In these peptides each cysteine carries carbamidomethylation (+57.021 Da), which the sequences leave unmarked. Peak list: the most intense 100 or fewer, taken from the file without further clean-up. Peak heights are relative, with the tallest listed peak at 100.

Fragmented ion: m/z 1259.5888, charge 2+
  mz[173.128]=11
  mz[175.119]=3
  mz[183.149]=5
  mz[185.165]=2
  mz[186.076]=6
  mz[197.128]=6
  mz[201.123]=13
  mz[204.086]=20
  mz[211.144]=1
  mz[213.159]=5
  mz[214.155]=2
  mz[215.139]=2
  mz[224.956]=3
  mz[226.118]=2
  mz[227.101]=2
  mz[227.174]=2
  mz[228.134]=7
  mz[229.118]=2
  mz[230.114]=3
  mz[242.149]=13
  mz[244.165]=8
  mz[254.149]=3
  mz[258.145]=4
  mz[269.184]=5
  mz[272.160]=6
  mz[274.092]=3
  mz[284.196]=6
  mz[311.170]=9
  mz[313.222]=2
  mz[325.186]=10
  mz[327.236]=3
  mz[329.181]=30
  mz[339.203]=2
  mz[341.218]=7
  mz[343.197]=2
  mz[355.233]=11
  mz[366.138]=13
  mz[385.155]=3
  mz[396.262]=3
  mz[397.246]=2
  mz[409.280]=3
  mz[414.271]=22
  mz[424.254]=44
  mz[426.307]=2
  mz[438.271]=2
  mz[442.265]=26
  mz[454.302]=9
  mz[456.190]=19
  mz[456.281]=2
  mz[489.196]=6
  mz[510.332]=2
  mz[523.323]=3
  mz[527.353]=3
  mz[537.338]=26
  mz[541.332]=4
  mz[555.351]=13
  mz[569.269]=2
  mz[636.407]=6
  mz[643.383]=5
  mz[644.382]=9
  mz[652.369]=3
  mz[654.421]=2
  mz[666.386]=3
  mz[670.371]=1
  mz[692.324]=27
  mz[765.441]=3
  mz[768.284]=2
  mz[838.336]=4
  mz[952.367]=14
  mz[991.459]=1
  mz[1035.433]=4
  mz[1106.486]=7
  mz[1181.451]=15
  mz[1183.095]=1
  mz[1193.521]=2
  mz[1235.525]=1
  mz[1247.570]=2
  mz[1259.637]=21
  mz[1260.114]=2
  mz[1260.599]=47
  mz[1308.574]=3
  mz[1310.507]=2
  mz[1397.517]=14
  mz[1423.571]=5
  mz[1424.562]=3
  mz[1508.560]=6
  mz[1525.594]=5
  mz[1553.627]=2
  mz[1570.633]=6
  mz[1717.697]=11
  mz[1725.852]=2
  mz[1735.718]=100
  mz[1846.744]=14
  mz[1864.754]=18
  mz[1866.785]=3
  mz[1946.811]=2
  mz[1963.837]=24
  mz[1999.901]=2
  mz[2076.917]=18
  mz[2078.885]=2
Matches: {"TVAGIIVEPIQSEGGDNHASDDFF": "99%"}
Modified residues: none
Elemental formula: C110H164N28O40
Calculated monoisotopic mass: 2517.1660 Da
Mass error: -1.2 ppm
Bonds covered: 13 of 23
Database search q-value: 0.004
From protein: 4-aminobutyrate aminotransferase, mitochondrial (Abat, P61922)
Neutral mass: 2517.163 Da
Peptide ends: one end was not made by the enzyme
Stretches of unproven order: T1-V2, P9-I10, G14-D16, H18-F24
Matched peaks:
* 1735.718 = y16
* 424.254 = b5-H2O
* 329.181 = b4
* 537.338 = b6-H2O
* 442.265 = b5
* 1963.837 = y18
* 414.271 = a5
* 1864.754 = y17
* 2076.917 = y19
* 1181.451 = y11
* 1397.517 = y13
* 1846.744 = y17-H2O
* 952.367 = y8
* 555.351 = b6
* 242.149 = int IQ
* 201.123 = b2
* 173.128 = a2
* 355.233 = int AGII
* 1717.697 = y16-H2O
* 311.170 = b4-H2O
* 244.165 = a3
* 341.218 = int VAGI
* 228.134 = int VAG
* 272.160 = b3
* 284.196 = int GII
* 1508.560 = y14-NH3
* 636.407 = b7-H2O
* 213.159 = int IV
* 1525.594 = y14
* 183.149 = int PI-CO
* 838.336 = y7
* 527.353 = a6
* 254.149 = b3-H2O
* 765.441 = b8-H2O
* 214.155 = int IQ-CO
* 1310.507 = y12
* 185.165 = int IV-CO
* 1946.811 = y18-NH3
* 339.203 = int PIQ
* 227.101 = int EP
* 654.421 = b7
* 229.118 = int VE
* 227.174 = int II
* 211.144 = int PI

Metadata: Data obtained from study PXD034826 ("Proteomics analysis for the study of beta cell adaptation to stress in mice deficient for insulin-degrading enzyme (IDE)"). The biological source of the sample is Mus musculus. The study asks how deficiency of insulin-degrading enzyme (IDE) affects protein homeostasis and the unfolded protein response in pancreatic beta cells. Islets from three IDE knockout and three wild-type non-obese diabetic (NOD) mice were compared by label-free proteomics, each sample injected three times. Recorded for this sample: strain: NOD; material: pancreatic islets. enzyme=trypsin. Note that the instrument was timsTOF. These are deconvoluted peaks, so an ion of higher charge, the precursor included, can appear at its 1+ m/z.